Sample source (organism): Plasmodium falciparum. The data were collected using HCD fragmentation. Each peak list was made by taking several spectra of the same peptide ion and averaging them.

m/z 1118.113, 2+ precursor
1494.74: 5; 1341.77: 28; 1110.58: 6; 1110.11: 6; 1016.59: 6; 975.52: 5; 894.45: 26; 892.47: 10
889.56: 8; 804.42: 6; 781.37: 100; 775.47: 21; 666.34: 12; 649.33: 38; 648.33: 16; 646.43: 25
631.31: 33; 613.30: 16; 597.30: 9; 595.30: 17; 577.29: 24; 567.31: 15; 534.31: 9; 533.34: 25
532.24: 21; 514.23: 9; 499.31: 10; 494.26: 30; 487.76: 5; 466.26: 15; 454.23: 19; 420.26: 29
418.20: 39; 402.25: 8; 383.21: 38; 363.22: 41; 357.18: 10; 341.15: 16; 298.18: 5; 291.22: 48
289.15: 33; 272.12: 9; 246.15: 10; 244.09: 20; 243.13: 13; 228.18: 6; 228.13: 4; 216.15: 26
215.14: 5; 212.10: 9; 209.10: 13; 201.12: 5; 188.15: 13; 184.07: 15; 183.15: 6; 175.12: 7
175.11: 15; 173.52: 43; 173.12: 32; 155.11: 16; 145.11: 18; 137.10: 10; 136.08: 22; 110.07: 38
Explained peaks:
y1 291.22
y2 420.26
y3 533.34
y4 646.43
y5 775.47
y10 1341.77
b1 216.15
b2 363.22
b3 494.26
b4 595.30
b5 666.34
b6 781.37
b7 894.45
y2-H2O 402.25
b4-H2O 577.29
b5-H2O 648.33
a1 188.15
a3 466.26
a4 567.31
internal-PN 212.10
internal-EL-CO 215.14
internal-EL 243.13
internal-NE 244.09
internal-PNE 341.15
internal-NEL 357.18
internal-LPNE 454.23
whole tag 145.11
Proposed peptide: [iTRAQ4plex]-AFMTADLPNELIELLEK[iTRAQ4plex] 0.99
Cleavages seen: 12 of 16; Order taken from the database: P8-I12